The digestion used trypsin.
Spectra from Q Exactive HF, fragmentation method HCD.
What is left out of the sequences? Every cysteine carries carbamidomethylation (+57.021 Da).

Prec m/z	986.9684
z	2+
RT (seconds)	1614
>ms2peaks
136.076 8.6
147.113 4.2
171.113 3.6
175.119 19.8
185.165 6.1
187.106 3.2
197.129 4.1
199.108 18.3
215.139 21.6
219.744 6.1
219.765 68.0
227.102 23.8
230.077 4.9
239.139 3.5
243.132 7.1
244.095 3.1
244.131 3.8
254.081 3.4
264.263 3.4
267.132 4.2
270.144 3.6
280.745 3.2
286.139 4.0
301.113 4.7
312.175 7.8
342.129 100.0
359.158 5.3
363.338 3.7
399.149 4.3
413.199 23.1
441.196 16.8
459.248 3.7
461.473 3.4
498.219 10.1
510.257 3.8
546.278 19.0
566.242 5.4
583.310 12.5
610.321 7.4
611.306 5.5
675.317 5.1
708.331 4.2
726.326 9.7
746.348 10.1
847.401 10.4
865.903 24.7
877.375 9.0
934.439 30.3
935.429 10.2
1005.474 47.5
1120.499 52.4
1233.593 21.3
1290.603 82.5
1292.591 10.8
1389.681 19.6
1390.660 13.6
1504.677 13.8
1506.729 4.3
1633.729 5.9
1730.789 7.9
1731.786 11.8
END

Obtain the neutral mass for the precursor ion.
From (m/z − 1.00728) × 2 we get 1971.922 Da.

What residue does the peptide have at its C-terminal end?
Arginine [R].

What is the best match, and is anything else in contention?
* ELPEDVGLDASTAESFHR (confidence 0.99)

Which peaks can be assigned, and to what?
ion	m/z
internal PED	342.129
y12+	1290.603
y10+	1120.499
y9+	1005.474
y8+	934.439
y16++	865.903
internal PE	227.102
a2+	215.139
y11+	1233.593
y1+	175.119
y13+	1389.681
y4+	546.278
internal PE-CO	199.108
internal PEDV	441.196
y14+	1504.677
y16+ M+1	1731.786
y7+	847.401
internal PEDVG	498.219
y6+	746.348
y16+	1730.789
y2+	312.175
b2+	243.132
y15+	1633.729
internal PEDVGL	611.306
b5-H2O+	566.242
y5+	675.317
internal GLD	286.139
y3+	459.248
internal GL	171.113

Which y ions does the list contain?
y1, y2, y3, y4, y5, y6, y7, y8, y9, y10, y11, y12, y13, y14, y15 and y16.

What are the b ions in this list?
b2.

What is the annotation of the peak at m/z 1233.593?
The ion at m/z 1233.593 is y11+, corresponding to the last 11 residues (LDASTAESFHR), charge 1+.

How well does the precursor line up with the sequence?
With a calculated m/z of 986.9660, the error comes to +2.5 ppm.